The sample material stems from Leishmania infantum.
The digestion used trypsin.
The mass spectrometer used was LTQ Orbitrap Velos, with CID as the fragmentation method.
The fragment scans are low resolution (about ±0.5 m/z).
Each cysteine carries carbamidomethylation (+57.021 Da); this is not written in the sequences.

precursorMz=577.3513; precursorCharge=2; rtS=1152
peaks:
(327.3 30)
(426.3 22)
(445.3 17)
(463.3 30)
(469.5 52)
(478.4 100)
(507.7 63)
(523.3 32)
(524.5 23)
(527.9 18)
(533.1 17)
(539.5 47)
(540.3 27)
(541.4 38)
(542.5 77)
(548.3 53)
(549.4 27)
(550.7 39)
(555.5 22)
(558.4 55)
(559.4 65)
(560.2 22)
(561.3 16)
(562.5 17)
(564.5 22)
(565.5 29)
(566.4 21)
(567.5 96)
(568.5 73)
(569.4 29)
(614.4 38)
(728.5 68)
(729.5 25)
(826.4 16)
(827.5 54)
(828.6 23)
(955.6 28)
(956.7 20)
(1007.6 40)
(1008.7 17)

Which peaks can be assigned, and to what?
b3: 327.3
b4: 426.3
y9^2+: 478.4
y10^2+: 527.9
y6: 614.4
y7: 728.5
y7 13C: 729.5
y8: 827.5
y8 13C: 828.6
y9: 955.6
y9 13C: 956.7
b10: 1007.6
b10 13C: 1008.7

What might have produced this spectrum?
VVQVNPITGVK (prob. 0.99)

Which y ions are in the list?
y6, y7, y8, y9 and y10.

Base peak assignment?
mz=478.4; ion=y9^2+; description=the last 9 residues (QVNPITGVK), charge 2+

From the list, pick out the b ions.
b3, b4 and b10.

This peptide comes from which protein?
T-complex protein 1 subunit gamma (LINJ_23_1460, A4I0H8), residues 183 to 193.